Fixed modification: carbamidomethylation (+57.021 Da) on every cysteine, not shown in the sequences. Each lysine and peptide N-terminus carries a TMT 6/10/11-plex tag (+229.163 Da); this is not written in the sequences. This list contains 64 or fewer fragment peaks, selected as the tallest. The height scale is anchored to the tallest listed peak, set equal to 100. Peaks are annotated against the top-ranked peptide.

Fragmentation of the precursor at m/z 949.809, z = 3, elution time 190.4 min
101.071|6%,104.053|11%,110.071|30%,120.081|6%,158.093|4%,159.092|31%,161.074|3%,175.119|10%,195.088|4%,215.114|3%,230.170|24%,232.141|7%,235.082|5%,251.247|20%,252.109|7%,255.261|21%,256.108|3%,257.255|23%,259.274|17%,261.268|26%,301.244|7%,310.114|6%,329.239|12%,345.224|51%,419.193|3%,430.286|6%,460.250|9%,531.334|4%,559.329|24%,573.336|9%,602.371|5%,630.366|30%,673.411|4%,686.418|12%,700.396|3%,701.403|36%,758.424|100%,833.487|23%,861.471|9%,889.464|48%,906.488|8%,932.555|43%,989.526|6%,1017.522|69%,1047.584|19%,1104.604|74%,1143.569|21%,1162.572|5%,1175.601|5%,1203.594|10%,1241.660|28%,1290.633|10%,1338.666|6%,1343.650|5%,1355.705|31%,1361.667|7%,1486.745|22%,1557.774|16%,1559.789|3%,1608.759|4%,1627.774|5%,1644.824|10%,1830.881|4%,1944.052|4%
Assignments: [(101.071, "immonium Q"), (104.053, "immonium M"), (110.071, "immonium H"), (120.081, "immonium F"), (158.093, "y1-NH3+"), (159.092, "immonium W"), (175.119, "y1+"), (195.088, "internal-HG"), (215.114, "y2-NH3+"), (230.170, "tag ion"), (232.141, "y2+"), (252.109, "internal-NH"), (301.244, "a1+"), (310.114, "internal-HGD"), (329.239, "b1+"), (345.224, "y3+"), (419.193, "internal-GDVF"), (430.286, "b2+"), (460.250, "y4+"), (531.334, "a3+"), (559.329, "b3+"), (573.336, "y5+"), (602.371, "a4+"), (630.366, "b4+"), (673.411, "a5+"), (686.418, "y6+"), (701.403, "b5+"), (758.424, "b6+"), (833.487, "y7+"), (861.471, "a7+"), (889.464, "b7+"), (932.555, "y8+"), (989.526, "a8+"), (1017.522, "b8+"), (1047.584, "y9+"), (1104.604, "y10+"), (1175.601, "a9+"), (1203.594, "b9+"), (1241.660, "y11+"), (1290.633, "b10+"), (1343.650, "b11-H2O+"), (1355.705, "y12+"), (1361.667, "b11+"), (1486.745, "y13+"), (1557.774, "y14+"), (1627.774, "y15-NH3+"), (1644.824, "y15+"), (1830.881, "y16+")]
Peptide: VTEAAGMQWSAMNHGDVFILDLGR, probability 0.99
Elemental formula: C122[13C]4H196N33[15N]O37S2
Monoisotopic mass: 2846.4047 Da
Intensity explained: 84%
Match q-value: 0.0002
Order taken from the database: none

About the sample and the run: The biological material was derived from Mytilus galloprovincialis. Gill proteins extracted in urea/thiourea/CHAPS, pooled (4 gills), acetone-precipitated, reduced, alkylated, trypsin-digested, TMT6plex-labelled, high-pH reversed-phase fractionated (8 fractions); nanoLC-MS/MS on an LTQ Orbitrap Elite. Sample details: run type: fraction series; material: gills; mixed conditions: control, solvent control (acetone) and TDCPP 10 µg/L at 7 and 28 days; extract: high pH reversed-phase peptide fraction; fraction: fraction 7. Peptides were generated by digestion with trypsin. MS used: LTQ Orbitrap Elite.